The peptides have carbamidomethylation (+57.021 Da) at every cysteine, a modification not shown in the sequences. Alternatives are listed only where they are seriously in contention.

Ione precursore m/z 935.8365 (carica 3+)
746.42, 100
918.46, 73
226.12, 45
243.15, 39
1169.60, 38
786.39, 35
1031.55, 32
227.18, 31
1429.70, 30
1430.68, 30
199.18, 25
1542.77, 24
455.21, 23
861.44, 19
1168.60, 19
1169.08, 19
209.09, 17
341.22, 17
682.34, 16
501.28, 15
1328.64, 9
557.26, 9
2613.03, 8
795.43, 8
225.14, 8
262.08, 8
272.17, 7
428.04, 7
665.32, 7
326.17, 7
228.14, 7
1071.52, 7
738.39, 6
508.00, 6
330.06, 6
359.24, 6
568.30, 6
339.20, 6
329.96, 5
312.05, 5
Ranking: {"ILNKPVEELNIITCHLGN[Deamidated]GGSVSAIR": "90%"}
Calculated monoisotopic mass: 2804.4855 Da
Mass error: +0.8 ppm
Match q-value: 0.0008
Neutral mass: 2804.488 Da
Order not fixed by the main ion series: K4-I11, I12-T13, G19-S23, A24-R26
Fragment matches: 199.18 = a2, 227.18 = b2, 228.14 = internal LN, 243.15 = internal NK, 262.08 = internal TC, 326.17 = internal PVE, 341.22 = b3, 359.24 = y3, 455.21 = internal PVEE, 682.34 = internal PVEELN, 746.42 = y8, 861.44 = y9, 918.46 = y10, 1031.55 = y11, 1168.60 = y12, 1328.64 = y13, 1542.77 = y15

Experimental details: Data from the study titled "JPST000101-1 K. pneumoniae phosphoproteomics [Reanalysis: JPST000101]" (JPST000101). The sample was sourced from Klebsiella pneumoniae. Phosphoproteomics of bacteria using a phosphopeptide enrichment protocol designed to identify over 1000 phosphopeptides from a single bacterial sample, used to define serine/threonine phosphorylation motifs. Sample conditions: extract: phosphopeptide enrichment. Enzymatic digestion was performed using trypsin. The peptides were measured on TripleTOF 5600.